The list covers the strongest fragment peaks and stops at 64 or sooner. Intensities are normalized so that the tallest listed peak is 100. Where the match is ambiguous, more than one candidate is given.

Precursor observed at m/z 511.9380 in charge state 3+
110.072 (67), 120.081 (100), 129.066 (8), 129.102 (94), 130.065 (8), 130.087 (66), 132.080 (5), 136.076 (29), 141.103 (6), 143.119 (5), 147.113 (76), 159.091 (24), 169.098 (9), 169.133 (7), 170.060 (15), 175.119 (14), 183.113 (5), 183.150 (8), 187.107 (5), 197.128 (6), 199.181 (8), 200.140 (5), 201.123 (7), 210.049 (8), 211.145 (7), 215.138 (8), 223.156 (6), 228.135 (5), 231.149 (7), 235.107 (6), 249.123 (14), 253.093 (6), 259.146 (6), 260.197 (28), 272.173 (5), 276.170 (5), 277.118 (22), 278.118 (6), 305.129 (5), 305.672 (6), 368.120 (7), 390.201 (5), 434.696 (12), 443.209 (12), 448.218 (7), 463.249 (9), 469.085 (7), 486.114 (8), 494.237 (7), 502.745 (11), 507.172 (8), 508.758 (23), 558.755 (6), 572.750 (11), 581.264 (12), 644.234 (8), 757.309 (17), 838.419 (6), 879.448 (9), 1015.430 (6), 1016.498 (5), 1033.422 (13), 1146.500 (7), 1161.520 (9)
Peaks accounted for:
120.08	imm(F)
129.10	y1-H2O
147.11	y1
110.07	imm(H)
130.09	y1-NH3
260.20	y2
508.76	y8^2
277.12	FE internal
249.12	FE-CO internal
443.21	b7^2
581.26	b9^2
434.70	b7-NH3^2
572.75	b9-NH3^2
879.45	y7
1161.52	b9
507.17	DDFE internal
368.12	HDD internal
253.09	HD internal
259.15	b2-NH3
1016.50	y8
276.17	b2
390.20	FEI internal
Assignment: KFEIHDDFEILK
Chance of being right: 99%
Modified residues: none
Monoisotopic mass: 1532.7875 Da
Mass error: +3.0 ppm
Explained intensity: 63%
Backbone bonds with an ion: 7 of 11
Protein match: Transcription factor dpl-1 (dpl-1, Q22703)
Precursor neutral mass: 1532.792 Da
Stretches of unproven order: K1-F2, E3-I4, F8-E9

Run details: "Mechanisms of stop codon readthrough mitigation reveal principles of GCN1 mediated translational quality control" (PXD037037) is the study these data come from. Organisms in this study: Caenorhabditis elegans and Homo sapiens. The digesting enzyme was trypsin. For these measurements the instrument was Q Exactive HF and fragmentation was done by HCD.